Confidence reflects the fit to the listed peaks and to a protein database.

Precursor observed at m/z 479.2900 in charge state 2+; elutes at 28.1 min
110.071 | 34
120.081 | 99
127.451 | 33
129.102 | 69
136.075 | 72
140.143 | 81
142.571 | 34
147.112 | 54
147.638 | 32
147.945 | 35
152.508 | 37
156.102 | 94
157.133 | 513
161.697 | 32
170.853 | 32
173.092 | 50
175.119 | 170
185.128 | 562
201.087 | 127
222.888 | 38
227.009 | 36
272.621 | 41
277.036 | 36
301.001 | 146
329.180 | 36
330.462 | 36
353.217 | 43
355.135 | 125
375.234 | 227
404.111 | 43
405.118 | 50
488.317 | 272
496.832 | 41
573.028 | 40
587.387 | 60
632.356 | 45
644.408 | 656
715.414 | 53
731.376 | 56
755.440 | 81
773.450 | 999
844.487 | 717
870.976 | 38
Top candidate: IAEGVIK[Lactyl]R
ID confidence: 75%
Assigned peaks:
175.119: y1
375.234: y2
488.317: y3
587.387: y4
644.408: y5
773.450: y6
844.487: y7
185.128: b2
755.440: y6-H2O
157.133: a2
173.092: internal-AE-CO
201.087: internal-AE

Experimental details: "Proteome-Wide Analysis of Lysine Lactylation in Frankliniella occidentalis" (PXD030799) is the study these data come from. The biological source of the sample is Frankliniella sp. BIOUG14947-G11. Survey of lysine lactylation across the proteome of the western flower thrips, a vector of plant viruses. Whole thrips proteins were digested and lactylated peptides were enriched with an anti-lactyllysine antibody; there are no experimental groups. Conditions of this sample: material: whole insect; extract: anti-lactyllysine immunoaffinity enrichment. Protease for the digest: trypsin. The instrument was Q Exactive HF, and the fragmentation method was HCD.